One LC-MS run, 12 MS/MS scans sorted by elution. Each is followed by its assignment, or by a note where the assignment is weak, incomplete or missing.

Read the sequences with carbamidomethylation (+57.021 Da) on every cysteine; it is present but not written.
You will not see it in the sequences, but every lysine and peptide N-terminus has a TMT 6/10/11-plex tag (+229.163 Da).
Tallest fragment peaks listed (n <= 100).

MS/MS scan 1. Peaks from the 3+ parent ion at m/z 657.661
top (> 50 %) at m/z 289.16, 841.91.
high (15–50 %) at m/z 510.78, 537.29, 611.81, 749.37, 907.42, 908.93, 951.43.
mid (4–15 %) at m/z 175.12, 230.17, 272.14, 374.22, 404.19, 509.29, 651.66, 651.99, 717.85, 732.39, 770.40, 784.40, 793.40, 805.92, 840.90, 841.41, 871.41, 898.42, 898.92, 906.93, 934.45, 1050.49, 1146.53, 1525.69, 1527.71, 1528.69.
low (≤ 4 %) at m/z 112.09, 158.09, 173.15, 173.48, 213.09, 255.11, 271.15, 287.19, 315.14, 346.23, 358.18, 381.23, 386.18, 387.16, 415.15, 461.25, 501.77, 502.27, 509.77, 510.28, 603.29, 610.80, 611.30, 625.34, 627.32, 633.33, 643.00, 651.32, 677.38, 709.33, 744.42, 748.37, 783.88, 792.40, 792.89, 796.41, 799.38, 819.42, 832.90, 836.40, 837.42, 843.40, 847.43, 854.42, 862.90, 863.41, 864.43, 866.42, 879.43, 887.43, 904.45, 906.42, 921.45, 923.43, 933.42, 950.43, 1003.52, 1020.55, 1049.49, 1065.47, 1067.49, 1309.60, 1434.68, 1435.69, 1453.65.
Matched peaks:
| m/z | ion |
|---|---|
| 112.09 | imm R-NH3 |
| 158.09 | y1-NH3 |
| 175.12 | y1 |
| 213.09 | PD internal |
| 230.17 | whole tag |
| 271.15 | y2-H2O |
| 272.14 | y2-NH3 |
| 287.19 | b1 |
| 289.16 | y2 |
| 346.23 | a2 |
| 374.22 | b2 |
| 381.23 | y4^2 |
| 386.18 | y3-H2O |
| 387.16 | y3-NH3 |
| 404.19 | y3 |
| 415.15 | PDSD internal |
| 461.25 | y5^2 |
| 502.27 | y6-NH3^2 |
| 509.29 | a3 |
| 510.78 | y6^2 |
| 537.29 | b3 |
| 603.29 | y8-NH3^2 |
| 611.81 | y8^2 |
| 633.33 | CKN(deam) internal |
| 651.66 | parent-H2O^3 |
| 651.99 | parent-NH3^3 |
| 709.33 | y10-NH3^2 |
| 717.85 | y10^2 |
| 732.39 | DVCK internal |
| 744.42 | y4-NH3 |
| 749.37 | b5 |
| 784.40 | b10^2 |
| 799.38 | y11^2 |
| 832.90 | b11-H2O^2 |
| 836.40 | b6 |
| 841.91 | b11^2 |
| 898.92 | b12^2 |
| 904.45 | y5-NH3 |
| 923.43 | a7 |
| 933.42 | b7-H2O |
| 951.43 | b7 |
| 1003.52 | y6-NH3 |
| 1020.55 | y6 |
| 1050.49 | b8 |
| 1434.68 | y10 |
| 1435.69 | y10+i |
Assignment: GSYPDSDVCKN(deam)NR
Confidence: 0.99
Could also be: n/a
Theoretical neutral mass: 1969.9569 Da | Explained intensity: 70%

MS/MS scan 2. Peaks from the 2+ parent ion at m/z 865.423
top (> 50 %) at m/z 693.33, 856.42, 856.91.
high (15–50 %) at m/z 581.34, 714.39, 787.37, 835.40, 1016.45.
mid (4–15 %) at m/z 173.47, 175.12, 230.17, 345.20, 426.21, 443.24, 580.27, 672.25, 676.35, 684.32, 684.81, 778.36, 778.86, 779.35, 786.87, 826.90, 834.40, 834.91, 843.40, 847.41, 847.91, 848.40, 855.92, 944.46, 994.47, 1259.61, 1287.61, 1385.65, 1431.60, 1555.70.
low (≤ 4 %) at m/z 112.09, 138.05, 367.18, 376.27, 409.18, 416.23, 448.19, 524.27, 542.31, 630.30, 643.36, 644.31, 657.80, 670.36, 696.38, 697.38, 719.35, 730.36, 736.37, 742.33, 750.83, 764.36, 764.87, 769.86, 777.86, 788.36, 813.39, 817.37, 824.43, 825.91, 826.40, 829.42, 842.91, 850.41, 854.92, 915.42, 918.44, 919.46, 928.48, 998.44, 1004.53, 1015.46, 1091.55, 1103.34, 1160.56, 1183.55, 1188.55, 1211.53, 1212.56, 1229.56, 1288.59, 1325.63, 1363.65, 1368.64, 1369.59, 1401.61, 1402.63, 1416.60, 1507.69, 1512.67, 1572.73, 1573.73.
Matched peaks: no assignments
Assignment: unknown

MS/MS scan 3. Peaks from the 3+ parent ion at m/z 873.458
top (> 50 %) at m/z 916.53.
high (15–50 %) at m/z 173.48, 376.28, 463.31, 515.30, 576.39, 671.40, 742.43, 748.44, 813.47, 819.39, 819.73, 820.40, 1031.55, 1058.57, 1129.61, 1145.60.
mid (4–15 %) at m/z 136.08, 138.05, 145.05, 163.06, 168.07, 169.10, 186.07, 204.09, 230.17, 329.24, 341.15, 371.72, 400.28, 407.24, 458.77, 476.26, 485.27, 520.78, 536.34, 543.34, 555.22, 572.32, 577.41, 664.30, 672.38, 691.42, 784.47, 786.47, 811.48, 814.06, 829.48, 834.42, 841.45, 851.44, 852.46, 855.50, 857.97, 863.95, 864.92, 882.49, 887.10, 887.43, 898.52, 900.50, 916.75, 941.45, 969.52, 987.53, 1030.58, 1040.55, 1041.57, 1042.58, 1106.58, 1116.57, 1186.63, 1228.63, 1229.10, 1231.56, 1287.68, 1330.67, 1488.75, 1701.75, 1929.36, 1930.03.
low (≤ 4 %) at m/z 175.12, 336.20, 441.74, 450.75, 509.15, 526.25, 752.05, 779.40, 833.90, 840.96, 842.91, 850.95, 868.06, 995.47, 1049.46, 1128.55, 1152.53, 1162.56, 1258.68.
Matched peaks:
| m/z | ion |
|---|---|
| 169.10 | PA internal |
| 230.17 | whole tag |
| 329.24 | b1 |
| 341.15 | DPAG internal |
| 376.28 | y1 |
| 400.28 | b2 |
| 458.77 | y7^2 |
| 463.31 | y2 |
| 515.30 | b3 |
| 572.32 | b4 |
| 576.39 | y3 |
| 671.40 | b5 |
| 691.42 | y4 |
| 742.43 | b6 |
| 748.44 | y5 |
| 813.47 | b7 |
| 882.49 | b8-H2O |
| 898.52 | y7-H2O |
| 900.50 | b8 |
| 916.53 | y7 |
| 969.52 | b9-H2O |
| 987.53 | b9 |
| 1030.58 | a10 |
| 1031.55 | y8 |
| 1040.55 | b10-H2O |
| 1058.57 | b10 |
| 1129.61 | b11 |
| 1145.60 | y9 |
| 1186.63 | b12 |
| 1287.68 | b13 |
| 1330.67 | y11 |
| 1488.75 | y13 |
Assignment: VAN(deam)GVAASSAAGTGQNDPAGDISK as its M+1 isotope
Confidence: 0.90
Could also be: n/a
Theoretical neutral mass: 2616.3397 Da | Explained intensity: 53%

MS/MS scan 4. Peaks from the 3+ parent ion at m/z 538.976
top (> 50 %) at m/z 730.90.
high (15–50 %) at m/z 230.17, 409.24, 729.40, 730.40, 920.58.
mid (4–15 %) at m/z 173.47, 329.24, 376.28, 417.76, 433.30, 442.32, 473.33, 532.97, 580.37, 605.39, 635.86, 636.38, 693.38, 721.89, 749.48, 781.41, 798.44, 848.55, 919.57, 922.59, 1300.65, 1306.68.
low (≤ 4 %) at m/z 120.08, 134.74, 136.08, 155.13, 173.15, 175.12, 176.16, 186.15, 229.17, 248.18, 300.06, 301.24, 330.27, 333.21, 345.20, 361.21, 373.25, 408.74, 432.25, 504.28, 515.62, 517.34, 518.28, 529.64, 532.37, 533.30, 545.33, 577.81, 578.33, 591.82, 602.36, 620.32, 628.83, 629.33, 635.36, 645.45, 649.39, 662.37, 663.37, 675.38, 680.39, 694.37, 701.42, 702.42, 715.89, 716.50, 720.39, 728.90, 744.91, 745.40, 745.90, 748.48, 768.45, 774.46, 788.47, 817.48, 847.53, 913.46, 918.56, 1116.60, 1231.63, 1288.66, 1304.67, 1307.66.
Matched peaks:
| m/z | ion |
|---|---|
| 120.08 | imm F |
| 230.17 | whole tag |
| 345.20 | b1 |
| 376.28 | y1 |
| 409.24 | b3^2 |
| 433.30 | y2 |
| 518.28 | b4^2 |
| 532.97 | parent-H2O^3 |
| 533.30 | parent-NH3^3 |
| 580.37 | y3 |
| 591.82 | b5^2 |
| 620.32 | b6^2 |
| 635.86 | y6^2 |
| 781.41 | y4-NH3 |
| 798.44 | y4 |
| 817.48 | b3 |
| 913.46 | y5 |
Assignment: DKDW(diox)FGK
Confidence: 0.90
Could also be: n/a
Theoretical neutral mass: 1613.9022 Da | Explained intensity: 20%

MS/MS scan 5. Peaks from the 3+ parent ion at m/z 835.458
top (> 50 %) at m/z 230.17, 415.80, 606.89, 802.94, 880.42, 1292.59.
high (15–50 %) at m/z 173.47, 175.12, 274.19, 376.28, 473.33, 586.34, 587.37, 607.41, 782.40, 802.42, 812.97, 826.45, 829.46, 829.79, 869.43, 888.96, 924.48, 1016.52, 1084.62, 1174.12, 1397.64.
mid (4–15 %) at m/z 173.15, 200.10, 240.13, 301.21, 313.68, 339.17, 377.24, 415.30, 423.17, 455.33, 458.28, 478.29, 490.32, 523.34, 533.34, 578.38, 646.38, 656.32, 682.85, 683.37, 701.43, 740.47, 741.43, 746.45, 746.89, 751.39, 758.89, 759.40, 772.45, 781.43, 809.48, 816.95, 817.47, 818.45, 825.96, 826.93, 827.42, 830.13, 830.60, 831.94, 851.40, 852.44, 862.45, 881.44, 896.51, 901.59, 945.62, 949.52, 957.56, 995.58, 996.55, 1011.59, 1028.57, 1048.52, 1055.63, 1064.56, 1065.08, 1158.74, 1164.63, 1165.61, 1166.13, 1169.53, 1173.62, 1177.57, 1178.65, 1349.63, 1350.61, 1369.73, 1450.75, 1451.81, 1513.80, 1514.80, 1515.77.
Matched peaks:
| m/z | ion |
|---|---|
| 230.17 | whole tag |
| 376.28 | y1 |
| 377.24 | b1 |
| 415.80 | y3^2 |
| 473.33 | y2 |
| 478.29 | b2 |
| 578.38 | y6^2 |
| 606.89 | y7^2 |
| 751.39 | b5 |
| 812.97 | y11^2 |
| 829.46 | parent-H2O^3 |
| 829.79 | parent-NH3^3 |
| 830.60 | y3 |
| 852.44 | a6 |
| 880.42 | b6 |
| 945.62 | y4 |
| 949.52 | y14^2 |
| 1016.52 | b15^2 |
| 1048.52 | b8 |
| 1064.56 | y16^2 |
| 1177.57 | b9 |
| 1292.59 | b10 |
| 1349.63 | b11 |
Assignment: FTEGSEPAEDGPIDKPK
Confidence: 0.99
Could also be: n/a
Theoretical neutral mass: 2503.3415 Da | Explained intensity: 37%

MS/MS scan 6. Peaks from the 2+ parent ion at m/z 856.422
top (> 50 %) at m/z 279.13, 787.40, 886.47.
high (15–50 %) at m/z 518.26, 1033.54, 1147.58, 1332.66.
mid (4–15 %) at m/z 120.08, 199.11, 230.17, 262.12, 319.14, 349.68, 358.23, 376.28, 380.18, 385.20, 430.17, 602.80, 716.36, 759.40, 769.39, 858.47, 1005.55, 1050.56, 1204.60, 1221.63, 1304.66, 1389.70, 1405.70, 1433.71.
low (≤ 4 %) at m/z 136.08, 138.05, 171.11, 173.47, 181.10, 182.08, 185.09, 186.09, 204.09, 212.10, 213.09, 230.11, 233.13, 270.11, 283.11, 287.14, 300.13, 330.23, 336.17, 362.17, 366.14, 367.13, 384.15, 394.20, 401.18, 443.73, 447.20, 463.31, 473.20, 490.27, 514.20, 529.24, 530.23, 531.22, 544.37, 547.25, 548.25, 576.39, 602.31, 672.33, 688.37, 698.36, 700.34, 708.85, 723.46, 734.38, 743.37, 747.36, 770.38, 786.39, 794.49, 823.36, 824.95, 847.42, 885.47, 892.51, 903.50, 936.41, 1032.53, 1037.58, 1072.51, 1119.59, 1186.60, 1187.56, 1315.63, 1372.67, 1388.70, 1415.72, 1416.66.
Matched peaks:
| m/z | ion |
|---|---|
| 120.08 | imm F |
| 136.08 | imm Y |
| 171.11 | AV internal |
| 181.10 | PT-H2O internal |
| 182.08 | y1 |
| 186.09 | GQ internal |
| 199.11 | PT internal |
| 212.10 | QT-H2O internal |
| 230.11 | QT internal |
| 230.17 | whole tag |
| 262.12 | FN internal |
| 279.13 | y2 |
| 287.14 | GQT internal |
| 300.13 | NGQ internal |
| 319.14 | FNG internal |
| 330.23 | a1 |
| 358.23 | b1 |
| 362.17 | y3-H2O |
| 380.18 | y3 |
| 401.18 | NGQT internal |
| 430.17 | CPTA internal |
| 447.20 | FNGQ internal |
| 490.27 | a2 |
| 518.26 | b2 |
| 547.25 | y5-H2O |
| 688.37 | a4 |
| 698.36 | b4-H2O |
| 716.36 | b4 |
| 759.40 | a5 |
| 769.39 | b5-H2O |
| 787.40 | b5 |
| 847.42 | parent-H2O^2 |
| 858.47 | a6 |
| 886.47 | b6 |
| 1005.55 | a7 |
| 1033.54 | b7 |
| 1119.59 | a8 |
| 1147.58 | b8 |
| 1186.60 | b9-H2O |
| 1204.60 | b9 |
| 1304.66 | a10 |
| 1315.63 | b10-NH3 |
| 1332.66 | b10 |
| 1433.71 | b11 |
Assignment: QCPTAVFNGQTPY
Confidence: 0.99
Could also be: n/a
Theoretical neutral mass: 1710.8238 Da | Explained intensity: 77%

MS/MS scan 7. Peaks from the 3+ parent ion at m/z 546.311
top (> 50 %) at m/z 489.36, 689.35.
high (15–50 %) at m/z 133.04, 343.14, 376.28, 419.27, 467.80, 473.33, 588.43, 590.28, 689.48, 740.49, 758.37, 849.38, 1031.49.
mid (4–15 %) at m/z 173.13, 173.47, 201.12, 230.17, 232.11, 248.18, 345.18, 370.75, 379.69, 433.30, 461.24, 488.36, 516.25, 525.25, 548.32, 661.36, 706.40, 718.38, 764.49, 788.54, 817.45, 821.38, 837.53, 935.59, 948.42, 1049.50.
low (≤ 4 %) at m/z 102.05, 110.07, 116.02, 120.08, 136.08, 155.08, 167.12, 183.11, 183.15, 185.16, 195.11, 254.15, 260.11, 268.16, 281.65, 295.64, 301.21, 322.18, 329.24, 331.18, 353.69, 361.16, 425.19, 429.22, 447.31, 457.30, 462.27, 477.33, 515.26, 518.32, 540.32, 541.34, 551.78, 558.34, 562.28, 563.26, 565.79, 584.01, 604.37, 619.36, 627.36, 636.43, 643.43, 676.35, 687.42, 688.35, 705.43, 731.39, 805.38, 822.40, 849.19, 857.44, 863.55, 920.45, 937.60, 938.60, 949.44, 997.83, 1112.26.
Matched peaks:
| m/z | ion |
|---|---|
| 102.05 | imm E |
| 133.04 | imm C(cam) |
| 173.13 | VT-CO internal |
| 183.11 | VT-H2O internal |
| 201.12 | VT internal |
| 230.17 | whole tag |
| 232.11 | VC-CO internal |
| 260.11 | VC internal |
| 301.21 | b1 |
| 343.14 | CVT-H2O internal |
| 361.16 | CVT internal |
| 376.28 | y1 |
| 461.24 | b2 |
| 489.36 | y2 |
| 562.28 | a3 |
| 588.43 | y3 |
| 590.28 | b3 |
| 661.36 | a4 |
| 689.35 | b4 |
| 689.48 | y4 |
| 788.54 | y5 |
| 821.38 | a5 |
| 849.38 | b5 |
| 1031.49 | b7-H2O |
| 1049.50 | b7 |
Assignment: ACEVCVTVLK
Confidence: 0.99
Could also be: n/a
Theoretical neutral mass: 1635.9094 Da | Explained intensity: 59%

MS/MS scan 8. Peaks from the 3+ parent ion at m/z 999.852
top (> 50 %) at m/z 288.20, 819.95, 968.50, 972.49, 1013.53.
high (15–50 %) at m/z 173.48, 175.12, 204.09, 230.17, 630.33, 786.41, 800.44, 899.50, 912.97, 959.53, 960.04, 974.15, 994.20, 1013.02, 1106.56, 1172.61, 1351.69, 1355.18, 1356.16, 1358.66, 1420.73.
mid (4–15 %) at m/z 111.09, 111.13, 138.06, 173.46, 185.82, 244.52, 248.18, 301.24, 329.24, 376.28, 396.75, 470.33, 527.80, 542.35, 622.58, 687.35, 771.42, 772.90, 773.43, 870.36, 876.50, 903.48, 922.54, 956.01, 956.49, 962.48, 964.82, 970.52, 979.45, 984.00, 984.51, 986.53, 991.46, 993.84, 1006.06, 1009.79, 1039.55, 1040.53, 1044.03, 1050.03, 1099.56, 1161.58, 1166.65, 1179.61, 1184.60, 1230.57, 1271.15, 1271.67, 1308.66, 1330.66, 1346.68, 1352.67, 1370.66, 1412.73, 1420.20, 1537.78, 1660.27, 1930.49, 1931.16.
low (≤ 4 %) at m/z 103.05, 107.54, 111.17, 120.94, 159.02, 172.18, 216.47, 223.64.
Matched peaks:
| m/z | ion |
|---|---|
| 175.12 | y1 |
| 230.17 | whole tag |
| 288.20 | y2 |
| 301.24 | a1 |
| 329.24 | b1 |
| 630.33 | b4 |
| 687.35 | b5 |
| 771.42 | y11^2 |
| 786.41 | y7 |
| 800.44 | b6 |
| 819.95 | y12^2 |
| 899.50 | b7 |
| 912.97 | y14^2 |
| 972.49 | y8 |
| 986.53 | b8 |
| 993.84 | parent-NH3^3 |
| 1013.02 | b16^2 |
| 1013.53 | b16^2+i |
| 1039.55 | b9-H2O |
| 1040.53 | y17-H2O^2 |
| 1172.61 | b10 |
| 1330.66 | a12 |
| 1346.68 | b22-NH3^2 |
| 1355.18 | b22^2 |
| 1358.66 | b12 |
Assignment: VEGDGLVSADGEPPKDWPTQGDIR as its M+1 isotope
Confidence: 0.99
Could also be: n/a
Theoretical neutral mass: 2995.5293 Da | Explained intensity: 50%

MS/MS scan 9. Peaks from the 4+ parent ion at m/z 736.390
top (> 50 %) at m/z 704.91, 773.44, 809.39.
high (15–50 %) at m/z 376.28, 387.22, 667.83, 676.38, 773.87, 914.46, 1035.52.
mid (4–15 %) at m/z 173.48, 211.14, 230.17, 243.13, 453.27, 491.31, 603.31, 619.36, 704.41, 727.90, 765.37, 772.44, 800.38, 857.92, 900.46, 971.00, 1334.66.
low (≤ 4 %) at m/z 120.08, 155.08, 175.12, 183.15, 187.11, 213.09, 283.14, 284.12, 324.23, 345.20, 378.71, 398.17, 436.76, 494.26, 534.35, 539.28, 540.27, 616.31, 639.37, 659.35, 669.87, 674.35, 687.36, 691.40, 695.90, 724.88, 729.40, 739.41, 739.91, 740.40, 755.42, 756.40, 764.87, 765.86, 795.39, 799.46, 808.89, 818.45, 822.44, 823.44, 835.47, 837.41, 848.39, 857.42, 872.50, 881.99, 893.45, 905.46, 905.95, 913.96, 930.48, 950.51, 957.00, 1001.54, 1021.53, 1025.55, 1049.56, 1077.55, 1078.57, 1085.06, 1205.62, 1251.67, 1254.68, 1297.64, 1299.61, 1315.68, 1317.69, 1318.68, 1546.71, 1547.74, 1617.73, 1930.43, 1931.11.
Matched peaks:
| m/z | ion |
|---|---|
| 155.08 | PG internal |
| 183.15 | PL-CO internal |
| 211.14 | PL internal |
| 213.09 | PD internal |
| 230.17 | whole tag |
| 243.13 | LE internal |
| 283.14 | PGQ internal |
| 284.12 | PDA internal |
| 324.23 | PLL internal |
| 376.28 | y1 |
| 378.71 | y5-NH3^2 |
| 387.22 | y5^2 |
| 398.17 | PGQD internal |
| 436.76 | y6^2 |
| 453.27 | PLLE internal |
| 491.31 | y2 |
| 494.26 | PDAPL internal |
| 539.28 | b8^2 |
| 603.31 | b9^2 |
| 619.36 | y3 |
| 659.35 | y4-NH3 |
| 667.83 | b10^2 |
| 676.38 | y4 |
| 687.36 | b4 |
| 755.42 | y5-H2O |
| 756.40 | y5-NH3 |
| 764.87 | b12-H2O^2 |
| 765.37 | b12-H2O^2+i |
| 773.44 | y5 |
| 773.87 | b12^2 |
| 800.38 | b13-H2O^2 |
| 809.39 | b13^2 |
| 857.92 | b14^2 |
| 872.50 | y6 |
| 905.46 | b15-H2O^2 |
| 905.95 | b15-NH3^2 |
| 914.46 | b15^2 |
| 971.00 | b16^2 |
| 1001.54 | y7 |
| 1035.52 | b17^2 |
| 1049.56 | a8 |
| 1077.55 | b8 |
| 1085.06 | b18^2 |
| 1205.62 | b9 |
| 1334.66 | b10 |
Assignment: ADRDYAGVQEPDAPLLEVPGQDK as its M+1 isotope
Confidence: 0.99
Could also be: n/a
Theoretical neutral mass: 2940.5235 Da | Explained intensity: 68%

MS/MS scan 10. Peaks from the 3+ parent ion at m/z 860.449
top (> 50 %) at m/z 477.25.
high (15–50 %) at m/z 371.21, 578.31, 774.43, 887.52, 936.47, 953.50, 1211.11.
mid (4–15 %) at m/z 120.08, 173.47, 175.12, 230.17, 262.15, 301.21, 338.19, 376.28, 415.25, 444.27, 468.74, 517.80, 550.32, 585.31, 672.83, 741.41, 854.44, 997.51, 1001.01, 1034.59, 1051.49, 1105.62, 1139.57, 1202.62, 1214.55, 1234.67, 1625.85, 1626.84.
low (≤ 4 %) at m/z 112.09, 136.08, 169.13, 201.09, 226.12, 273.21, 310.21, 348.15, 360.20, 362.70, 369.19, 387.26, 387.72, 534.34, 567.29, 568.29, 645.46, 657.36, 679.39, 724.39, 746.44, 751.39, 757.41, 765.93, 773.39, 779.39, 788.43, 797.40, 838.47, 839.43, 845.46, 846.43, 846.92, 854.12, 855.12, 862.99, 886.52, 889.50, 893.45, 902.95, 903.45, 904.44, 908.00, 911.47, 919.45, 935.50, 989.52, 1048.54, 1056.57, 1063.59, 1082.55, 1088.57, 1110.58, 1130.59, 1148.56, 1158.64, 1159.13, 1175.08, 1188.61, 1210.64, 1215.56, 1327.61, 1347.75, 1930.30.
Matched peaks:
| m/z | ion |
|---|---|
| 112.09 | imm R-NH3 |
| 120.08 | imm F |
| 136.08 | imm Y |
| 175.12 | y1 |
| 201.09 | AE internal |
| 226.12 | PQ internal |
| 230.17 | whole tag |
| 273.21 | a1 |
| 301.21 | b1 |
| 310.21 | PVL internal |
| 348.15 | FAE internal |
| 360.20 | y3 |
| 362.70 | y6-NH3^2 |
| 369.19 | PDR internal |
| 371.21 | y6^2 |
| 387.26 | a2 |
| 415.25 | b2 |
| 468.74 | y8-NH3^2 |
| 477.25 | y8^2 |
| 550.32 | a3 |
| 568.29 | y5-NH3 |
| 578.31 | b3 |
| 585.31 | y5 |
| 657.36 | b4-H2O |
| 672.83 | y11^2 |
| 724.39 | y6-NH3 |
| 741.41 | y6 |
| 746.44 | a5 |
| 757.41 | b5-NH3 |
| 774.43 | b5 |
| 839.43 | y7-NH3 |
| 854.12 | parent-H2O^3 |
| 854.44 | parent-NH3^3 |
| 887.52 | b6 |
| 902.95 | y15^2 |
| 903.45 | y15^2+i |
| 935.50 | y8-H2O |
| 936.47 | y8-NH3 |
| 953.50 | y8 |
| 997.51 | b15^2 |
| 1001.01 | y17^2 |
| 1034.59 | b7 |
| 1051.49 | y9-NH3 |
| 1082.55 | y18^2 |
| 1105.62 | b8 |
| 1139.57 | y19^2 |
| 1202.62 | b19^2 |
| 1214.55 | y10-NH3 |
| 1234.67 | b9 |
| 1347.75 | b10 |
| 1625.85 | b12 |
| 1626.84 | b12+i |
Assignment: ANYPVLFAELYDPDRPQGQR as its M+1 isotope
Confidence: 0.99
Could also be: n/a
Theoretical neutral mass: 2577.3179 Da | Explained intensity: 77%

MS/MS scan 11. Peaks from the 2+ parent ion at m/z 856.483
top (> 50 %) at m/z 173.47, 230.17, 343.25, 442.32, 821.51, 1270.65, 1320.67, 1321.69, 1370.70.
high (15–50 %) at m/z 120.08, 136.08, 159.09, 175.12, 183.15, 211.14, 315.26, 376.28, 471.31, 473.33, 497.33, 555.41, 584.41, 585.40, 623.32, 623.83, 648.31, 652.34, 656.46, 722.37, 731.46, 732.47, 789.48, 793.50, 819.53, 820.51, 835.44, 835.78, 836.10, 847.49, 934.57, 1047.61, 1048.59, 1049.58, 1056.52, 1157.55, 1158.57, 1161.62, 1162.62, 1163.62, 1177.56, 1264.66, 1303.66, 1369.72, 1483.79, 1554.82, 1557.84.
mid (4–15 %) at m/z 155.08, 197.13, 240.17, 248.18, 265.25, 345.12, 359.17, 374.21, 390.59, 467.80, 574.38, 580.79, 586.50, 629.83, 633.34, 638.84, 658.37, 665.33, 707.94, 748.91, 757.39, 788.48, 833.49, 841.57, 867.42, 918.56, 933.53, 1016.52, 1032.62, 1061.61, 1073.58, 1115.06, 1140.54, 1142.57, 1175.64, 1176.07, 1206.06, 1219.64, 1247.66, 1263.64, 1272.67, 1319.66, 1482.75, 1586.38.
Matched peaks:
| m/z | ion |
|---|---|
| 136.08 | imm Y |
| 159.09 | imm W |
| 175.12 | y1 |
| 230.17 | whole tag |
| 315.26 | a1 |
| 343.25 | b1 |
| 374.21 | y4 |
| 442.32 | b2 |
| 555.41 | b3 |
| 648.31 | y6-NH3 |
| 656.46 | b4 |
| 665.33 | y6 |
| 819.53 | b5 |
| 847.49 | parent-H2O^2 |
| 1047.61 | b7 |
| 1056.52 | y9 |
| 1140.54 | y10-NH3 |
| 1157.55 | y10 |
| 1270.65 | y11 |
| 1369.72 | y12 |
Assignment: IVITYVEW(kyn)TGAAR
Confidence: 0.85
Could also be: n/a
Theoretical neutral mass: 1710.9508 Da | Explained intensity: 30%

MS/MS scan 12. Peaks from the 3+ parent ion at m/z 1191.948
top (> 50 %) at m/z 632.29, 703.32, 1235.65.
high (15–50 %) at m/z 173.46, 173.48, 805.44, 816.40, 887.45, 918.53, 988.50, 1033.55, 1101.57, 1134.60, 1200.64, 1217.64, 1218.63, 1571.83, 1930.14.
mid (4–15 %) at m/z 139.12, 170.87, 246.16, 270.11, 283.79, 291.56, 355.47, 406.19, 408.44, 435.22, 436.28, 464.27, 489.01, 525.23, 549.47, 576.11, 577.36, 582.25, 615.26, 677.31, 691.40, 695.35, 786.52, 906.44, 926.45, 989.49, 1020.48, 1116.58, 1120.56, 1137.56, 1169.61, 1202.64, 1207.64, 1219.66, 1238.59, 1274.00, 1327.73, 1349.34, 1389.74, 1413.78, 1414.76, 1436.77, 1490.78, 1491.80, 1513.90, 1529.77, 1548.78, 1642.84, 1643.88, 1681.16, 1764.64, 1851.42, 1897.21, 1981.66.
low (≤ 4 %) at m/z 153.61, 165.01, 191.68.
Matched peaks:
| m/z | ion |
|---|---|
| 246.16 | y2 |
| 270.11 | GPD internal |
| 406.19 | y3 |
| 435.22 | y8-H2O^2 |
| 436.28 | a2 |
| 464.27 | b2 |
| 525.23 | PGTGPD internal |
| 577.36 | b3 |
| 615.26 | y5-NH3 |
| 632.29 | y5 |
| 691.40 | b4 |
| 703.32 | y6 |
| 805.44 | b5 |
| 816.40 | y7 |
| 887.45 | y8 |
| 918.53 | b6 |
| 988.50 | y9 |
| 1033.55 | b7 |
| 1101.57 | y10 |
| 1116.58 | b8-H2O |
| 1120.56 | y23^2 |
| 1134.60 | b8 |
| 1200.64 | y11 |
| 1217.64 | b9-H2O |
| 1218.63 | b9-NH3 |
| 1235.65 | b9 |
| 1389.74 | b11 |
| 1490.78 | b12 |
| 1529.77 | b13-H2O |
| 1571.83 | y15 |
| 1642.84 | y16 |
Assignment: AYINNLDTTPGTGPDGLAGTNVVLTALAPECAR as its M+2 isotope
Confidence: 0.98
Could also be: n/a
Theoretical neutral mass: 3570.8191 Da | Explained intensity: 65%

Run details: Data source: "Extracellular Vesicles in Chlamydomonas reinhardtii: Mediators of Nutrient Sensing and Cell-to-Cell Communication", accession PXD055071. Taxonomy: Chlamydomonas reinhardtii. Sample conditions: material: extracellular vesicles from culture medium. Peptides were generated by digestion with trypsin. Setup: Orbitrap Fusion, HCD.